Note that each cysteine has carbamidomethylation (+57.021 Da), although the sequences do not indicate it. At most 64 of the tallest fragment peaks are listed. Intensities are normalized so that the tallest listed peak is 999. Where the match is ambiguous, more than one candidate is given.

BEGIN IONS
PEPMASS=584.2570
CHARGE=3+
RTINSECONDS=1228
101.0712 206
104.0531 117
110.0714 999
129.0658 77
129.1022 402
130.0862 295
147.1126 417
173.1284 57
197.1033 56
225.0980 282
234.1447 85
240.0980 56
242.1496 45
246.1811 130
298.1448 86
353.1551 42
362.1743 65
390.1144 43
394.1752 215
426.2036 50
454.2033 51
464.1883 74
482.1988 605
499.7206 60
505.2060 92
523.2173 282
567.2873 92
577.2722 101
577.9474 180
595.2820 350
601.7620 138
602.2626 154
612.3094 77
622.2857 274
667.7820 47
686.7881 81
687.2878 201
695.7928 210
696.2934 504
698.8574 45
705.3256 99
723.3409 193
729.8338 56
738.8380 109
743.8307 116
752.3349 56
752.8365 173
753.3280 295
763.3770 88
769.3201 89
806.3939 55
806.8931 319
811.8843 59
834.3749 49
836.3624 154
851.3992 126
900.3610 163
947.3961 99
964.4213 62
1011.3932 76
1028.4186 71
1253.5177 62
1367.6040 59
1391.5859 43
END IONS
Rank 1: HSAGELQQM[Oxidation]MVECSK
Reliability: good
Not ruled out: HSAGELQQMM[Oxidation]VECSK [speculative]
Chemical formula: C69H115N21O26S3; Precursor error: +0.4 ppm; Cleavages seen: 12 of 14; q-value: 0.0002; Protein match: Carnitine O-palmitoyltransferase 2, mitochondrial (CPT2, P23786); Position in protein: 523-537; Protein's organism: Homo sapiens; Precursor neutral mass: 1749.749 Da
Peak annotations (top candidate): 110.0714 imm. H; 482.1988 b5; 147.1126 y1; 129.1022 y1-H2O; 595.2820 b6; 753.3280 y6; 130.0862 y1-NH3; 225.0980 b2; 523.2173 y4; 622.2857 y5; 394.1752 y3; 101.0712 imm. Q; 723.3409 b7; 900.3610 y7; 836.3624 y7-CH4SO; 851.3992 b8; 104.0531 imm. M; 577.2722 b6-H2O; 705.3256 b7-H2O; 567.2873 a6; 505.2060 y4-H2O; 298.1448 b6++; 234.1447 y2; 129.0658 internal AG; 1011.3932 y8-NH3; 464.1883 b5-H2O; 1028.4186 y8; 362.1743 b7++; 964.4213 y8-CH4SO; 499.7206 b9++; 197.1033 a2; 454.2033 a5; 426.2036 b8++; 834.3749 b8-NH3; 242.1496 internal LQ; 353.1551 b4

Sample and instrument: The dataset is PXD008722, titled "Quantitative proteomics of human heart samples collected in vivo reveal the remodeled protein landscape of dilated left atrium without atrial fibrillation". Species: Homo sapiens. Experimental condition: material: right atrium biopsy; clinical group: mitral valve regurgitation; fraction: 7. The proteins had been digested by trypsin. Fragmentation: HCD; instrument: Q Exactive.